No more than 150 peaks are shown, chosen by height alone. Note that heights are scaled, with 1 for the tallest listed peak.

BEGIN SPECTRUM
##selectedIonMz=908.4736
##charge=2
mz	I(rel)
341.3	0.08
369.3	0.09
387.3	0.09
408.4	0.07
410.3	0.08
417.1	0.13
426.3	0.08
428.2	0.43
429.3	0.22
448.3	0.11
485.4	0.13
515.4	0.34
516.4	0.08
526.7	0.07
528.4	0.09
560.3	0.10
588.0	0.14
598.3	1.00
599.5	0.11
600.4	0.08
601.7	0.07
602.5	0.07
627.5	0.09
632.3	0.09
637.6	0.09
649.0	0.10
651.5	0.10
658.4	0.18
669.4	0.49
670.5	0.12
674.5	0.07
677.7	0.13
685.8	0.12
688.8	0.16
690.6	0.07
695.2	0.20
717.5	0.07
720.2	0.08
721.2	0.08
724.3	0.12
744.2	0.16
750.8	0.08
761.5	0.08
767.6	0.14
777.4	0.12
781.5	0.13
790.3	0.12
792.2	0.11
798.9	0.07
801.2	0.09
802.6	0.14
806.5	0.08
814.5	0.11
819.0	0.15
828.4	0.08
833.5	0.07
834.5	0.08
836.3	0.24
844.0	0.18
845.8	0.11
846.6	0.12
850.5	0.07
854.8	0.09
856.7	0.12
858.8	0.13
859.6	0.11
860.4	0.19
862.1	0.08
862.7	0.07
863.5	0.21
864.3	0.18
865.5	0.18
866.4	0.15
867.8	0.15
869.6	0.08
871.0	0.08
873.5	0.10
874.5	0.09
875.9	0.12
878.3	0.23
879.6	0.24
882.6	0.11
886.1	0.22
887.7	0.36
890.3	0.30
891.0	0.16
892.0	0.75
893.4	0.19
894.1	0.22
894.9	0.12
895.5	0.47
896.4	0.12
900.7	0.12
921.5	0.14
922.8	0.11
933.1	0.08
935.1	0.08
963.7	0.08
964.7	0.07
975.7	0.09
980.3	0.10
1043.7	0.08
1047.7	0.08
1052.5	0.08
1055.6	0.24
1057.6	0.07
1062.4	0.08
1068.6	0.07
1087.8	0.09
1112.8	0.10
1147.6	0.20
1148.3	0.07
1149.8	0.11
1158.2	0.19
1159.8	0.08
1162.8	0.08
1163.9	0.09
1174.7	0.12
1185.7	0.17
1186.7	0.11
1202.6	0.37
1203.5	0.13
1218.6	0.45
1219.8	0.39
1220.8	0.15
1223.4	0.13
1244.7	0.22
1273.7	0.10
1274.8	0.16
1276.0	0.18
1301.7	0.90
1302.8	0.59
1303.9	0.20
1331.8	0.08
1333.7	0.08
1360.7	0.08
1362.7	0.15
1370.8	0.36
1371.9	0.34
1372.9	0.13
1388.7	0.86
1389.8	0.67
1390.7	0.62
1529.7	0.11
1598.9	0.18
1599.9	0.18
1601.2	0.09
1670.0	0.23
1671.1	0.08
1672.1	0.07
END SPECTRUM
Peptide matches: unidentified
Measured neutral mass: 1814.933 Da

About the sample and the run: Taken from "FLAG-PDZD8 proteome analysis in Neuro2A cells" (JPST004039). The sample comes from Mus musculus. The study identifies proteins that associate with PDZD8 in mouse Neuro2A cells. FLAG-PDZD8 complexes were immunopurified from cells stably expressing FLAG-PDZD8 or a control vector, separated by SDS-PAGE and analysed by shotgun proteomics, with proteins found in the control subtracted. The sample: strain: Neuro2A; material: cells; extract: anti-FLAG immunoprecipitate. For digestion, trypsin was used. Data were collected on LTQ Orbitrap. Fragment m/z values are accurate only to about 0.5.